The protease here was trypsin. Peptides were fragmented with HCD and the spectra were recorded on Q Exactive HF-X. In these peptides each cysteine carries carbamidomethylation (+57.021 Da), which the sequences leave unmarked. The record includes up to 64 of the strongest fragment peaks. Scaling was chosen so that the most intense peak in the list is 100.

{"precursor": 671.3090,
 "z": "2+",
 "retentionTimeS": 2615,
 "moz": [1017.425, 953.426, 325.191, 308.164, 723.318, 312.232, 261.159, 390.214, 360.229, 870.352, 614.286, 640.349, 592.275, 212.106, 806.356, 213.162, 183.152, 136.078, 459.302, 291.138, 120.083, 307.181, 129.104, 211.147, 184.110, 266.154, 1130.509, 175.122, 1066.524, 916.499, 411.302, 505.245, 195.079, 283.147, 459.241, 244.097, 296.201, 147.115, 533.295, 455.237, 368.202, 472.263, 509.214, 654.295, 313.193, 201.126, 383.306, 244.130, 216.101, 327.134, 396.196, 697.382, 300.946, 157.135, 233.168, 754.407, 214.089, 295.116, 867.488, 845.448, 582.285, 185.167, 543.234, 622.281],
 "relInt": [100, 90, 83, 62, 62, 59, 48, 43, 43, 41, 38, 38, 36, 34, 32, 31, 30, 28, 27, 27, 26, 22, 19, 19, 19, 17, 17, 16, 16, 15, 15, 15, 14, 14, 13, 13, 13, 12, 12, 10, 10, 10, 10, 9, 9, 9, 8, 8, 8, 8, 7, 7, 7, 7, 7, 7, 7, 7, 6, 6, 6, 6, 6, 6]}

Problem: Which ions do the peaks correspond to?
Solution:
- y1, 175.122
- y4, 390.214
- y5, 505.245
- y6, 592.275
- y7, 723.318
- y8, 870.352
- y9, 1017.425
- y9++, 509.214
- y10, 1130.509
- y11++, 614.286
- b2, 212.106
- b3, 325.191
- b4, 472.263
- y8-CH4SO, 806.356
- y9-CH4SO, 953.426
- y11-CH4SO++, 582.285
- b2-NH3, 195.079
- b3-H2O, 307.181
- b3-NH3, 308.164
- b4-NH3, 455.237
- a2, 184.110
- internal PI-CO, 183.152
- internal PI, 211.147
- internal SGA, 216.101
- internal FM[+15.9949], 295.116
- imm(F), 120.083

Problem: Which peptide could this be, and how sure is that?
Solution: NPIFM[+15.9949]MSDSGAR [0.98]

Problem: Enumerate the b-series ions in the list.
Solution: b2, b3 and b4.

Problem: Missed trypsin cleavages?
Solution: None were missed.